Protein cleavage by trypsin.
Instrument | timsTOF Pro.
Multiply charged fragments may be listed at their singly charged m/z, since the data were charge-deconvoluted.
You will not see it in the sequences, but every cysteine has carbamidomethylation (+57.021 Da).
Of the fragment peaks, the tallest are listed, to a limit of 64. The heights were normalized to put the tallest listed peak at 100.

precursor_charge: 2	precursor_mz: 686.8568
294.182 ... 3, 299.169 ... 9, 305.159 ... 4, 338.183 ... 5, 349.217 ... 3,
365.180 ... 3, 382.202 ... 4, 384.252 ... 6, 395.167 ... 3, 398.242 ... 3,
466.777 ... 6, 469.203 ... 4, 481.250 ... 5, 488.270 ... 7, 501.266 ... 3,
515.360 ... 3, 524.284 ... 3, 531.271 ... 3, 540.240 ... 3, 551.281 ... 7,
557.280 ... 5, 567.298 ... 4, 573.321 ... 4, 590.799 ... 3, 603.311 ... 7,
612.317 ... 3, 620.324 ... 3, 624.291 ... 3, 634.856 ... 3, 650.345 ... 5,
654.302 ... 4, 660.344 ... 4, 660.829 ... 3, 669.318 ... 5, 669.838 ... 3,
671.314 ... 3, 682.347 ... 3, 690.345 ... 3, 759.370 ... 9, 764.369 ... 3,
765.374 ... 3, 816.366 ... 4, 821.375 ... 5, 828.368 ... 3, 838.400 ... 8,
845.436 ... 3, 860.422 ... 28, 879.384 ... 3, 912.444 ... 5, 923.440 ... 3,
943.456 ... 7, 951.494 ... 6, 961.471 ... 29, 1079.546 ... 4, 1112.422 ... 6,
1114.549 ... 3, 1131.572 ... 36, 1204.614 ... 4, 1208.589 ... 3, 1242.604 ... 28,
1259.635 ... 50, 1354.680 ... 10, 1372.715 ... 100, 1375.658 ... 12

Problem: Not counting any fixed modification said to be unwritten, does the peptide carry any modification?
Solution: None to report.

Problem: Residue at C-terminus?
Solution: The residue is lysine (K).

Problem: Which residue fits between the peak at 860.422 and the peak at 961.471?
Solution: Measured gap 101.049 versus residue mass 101.048: a match to threonine (T).

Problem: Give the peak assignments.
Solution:
* 294.182 = y(2)
* 551.281 = y(4)
* 759.370 = y(6)
* 860.422 = y(7)
* 961.471 = y(8)
* 481.250 = y(8)++
* 1131.572 = y(10)
* 1259.635 = y(11)
* 299.169 = b(3)
* 951.494 = b(9)
* 1079.546 = b(10)
* 671.314 = y(5)-NH3
* 943.456 = y(8)-H2O
* 1114.549 = y(10)-NH3
* 557.280 = y(10)-H2O++
* 1242.604 = y(11)-NH3
* 531.271 = b(10)-H2O++
* 1208.589 = b(11)-H2O
* 1372.715 = precursor
* 395.167 = internal HEQ

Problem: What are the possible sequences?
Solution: IQGLTTAHEQFK (prob. 0.90)

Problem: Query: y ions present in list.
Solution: y2, y4, y6, y7, y8, y10 and y11.

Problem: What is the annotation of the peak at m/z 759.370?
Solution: The annotation at m/z 759.370 is y(6), which stands for the last 6 residues (AHEQFK), charge 1+.

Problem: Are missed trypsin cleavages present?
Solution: It has none.